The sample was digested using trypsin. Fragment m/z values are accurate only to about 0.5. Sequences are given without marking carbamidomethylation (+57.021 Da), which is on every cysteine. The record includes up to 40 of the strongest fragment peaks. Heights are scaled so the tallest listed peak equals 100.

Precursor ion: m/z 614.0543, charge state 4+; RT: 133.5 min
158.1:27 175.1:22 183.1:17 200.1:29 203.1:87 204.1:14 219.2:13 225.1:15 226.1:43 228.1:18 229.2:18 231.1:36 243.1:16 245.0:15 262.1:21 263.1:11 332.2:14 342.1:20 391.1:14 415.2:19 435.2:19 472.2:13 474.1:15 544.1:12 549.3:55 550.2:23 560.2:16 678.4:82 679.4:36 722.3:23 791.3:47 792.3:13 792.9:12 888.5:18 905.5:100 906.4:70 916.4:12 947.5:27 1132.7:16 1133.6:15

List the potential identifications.
MVTTECPQFVQNINIENLFR
Reliability: almost certain, 99%
Also possible: -

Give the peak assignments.
  158.1 y1-NH3
  175.1 y1
  203.1 a2
  231.1 b2
  332.2 b3
  415.2 b4-H2O
  435.2 y3
  549.3 y4
  550.2 y4 13C
  678.4 y5
  679.4 y5 13C
  722.3 b6
  791.3 y6
  792.3 y6 13C
  888.5 b15++ or y7-NH3
  905.5 y7
  906.4 y7 13C
  947.5 b8
  1132.7 y9

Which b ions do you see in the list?
b2, b3, b6 and b8.

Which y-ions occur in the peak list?
y1, y3, y4, y5, y6, y7 and y9.

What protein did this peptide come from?
Protein S100-A8 (S100a8, P27005), residues 37 to 56.

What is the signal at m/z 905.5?
The ion y7 gives the peak at m/z 905.5; it corresponds to the last 7 residues (NIENLFR), charge 1+.